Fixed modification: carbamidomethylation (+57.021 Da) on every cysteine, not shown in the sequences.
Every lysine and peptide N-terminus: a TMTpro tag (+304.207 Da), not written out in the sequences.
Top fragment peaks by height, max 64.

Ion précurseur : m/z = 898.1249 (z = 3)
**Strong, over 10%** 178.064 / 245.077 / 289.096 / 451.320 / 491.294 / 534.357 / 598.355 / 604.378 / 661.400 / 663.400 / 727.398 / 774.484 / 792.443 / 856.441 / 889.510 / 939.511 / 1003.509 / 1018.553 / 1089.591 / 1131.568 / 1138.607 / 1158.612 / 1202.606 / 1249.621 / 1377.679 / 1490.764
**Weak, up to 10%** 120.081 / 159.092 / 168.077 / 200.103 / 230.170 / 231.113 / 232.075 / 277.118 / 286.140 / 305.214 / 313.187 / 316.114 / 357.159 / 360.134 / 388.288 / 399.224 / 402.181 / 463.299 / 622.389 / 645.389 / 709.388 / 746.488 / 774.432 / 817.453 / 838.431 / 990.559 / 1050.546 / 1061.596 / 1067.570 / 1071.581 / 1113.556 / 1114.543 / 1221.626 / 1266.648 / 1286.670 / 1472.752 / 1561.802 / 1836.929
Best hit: WLGLDEACQLAQFEEM[+15.9949]K (very strong)
Monoisotopic mass: 2691.3534 Da; Share of listed intensity explained: 90%; Cleavages seen: 16 of 16; Protein match: Bis(5'-nucleosyl)-tetraphosphatase [asymmetrical] (Nudt2, Q6PEC0); Position in protein: 116-132; Species: Rattus norvegicus; Residues whose order the peaks leave open: none
Identified fragments: [(1089.59, "b7"), (1018.55, "b6"), (889.51, "b5"), (774.48, "b4"), (451.32, "y1"), (661.40, "b3"), (604.38, "b2"), (1490.76, "b10"), (856.44, "y4"), (289.10, "internal CQ"), (491.29, "b1"), (939.51, "y5-CH4SO"), (727.40, "y3"), (1003.51, "y5"), (792.44, "y4-CH4SO"), (1249.62, "b8"), (598.36, "y2"), (663.40, "y3-CH4SO"), (534.36, "y2-CH4SO"), (1377.68, "b9"), (245.08, "internal DE"), (1138.61, "y7-CH4SO"), (1202.61, "y7"), (1131.57, "y6"), (1067.57, "y6-CH4SO"), (1071.58, "b7-H2O"), (305.21, "intact tag"), (120.08, "imm F"), (709.39, "y3-H2O"), (200.10, "internal AQ"), (838.43, "y4-H2O"), (990.56, "a6"), (1113.56, "y6-H2O"), (360.13, "internal ACQ"), (286.14, "internal GLD"), (746.49, "a4"), (1061.60, "a7"), (1561.80, "b11"), (1114.54, "y6-NH3"), (232.08, "internal AC"), (1221.63, "a8"), (313.19, "internal QLA"), (402.18, "internal CQL"), (316.11, "internal DEA"), (277.12, "internal FE"), (463.30, "a1"), (1472.75, "b10-H2O"), (399.22, "internal LGLD"), (159.09, "imm W"), (1836.93, "b13")]

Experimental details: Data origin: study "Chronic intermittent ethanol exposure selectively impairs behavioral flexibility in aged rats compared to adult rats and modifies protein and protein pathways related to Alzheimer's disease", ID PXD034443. Organism(s): Rattus norvegicus. Sample details: material: hippocampus; time: young adult (8 weeks old at start); tmt mix: ethanol gavage and water gavage rats; fraction: 2. Protease for the digest: trypsin. Acquired on Q Exactive HF.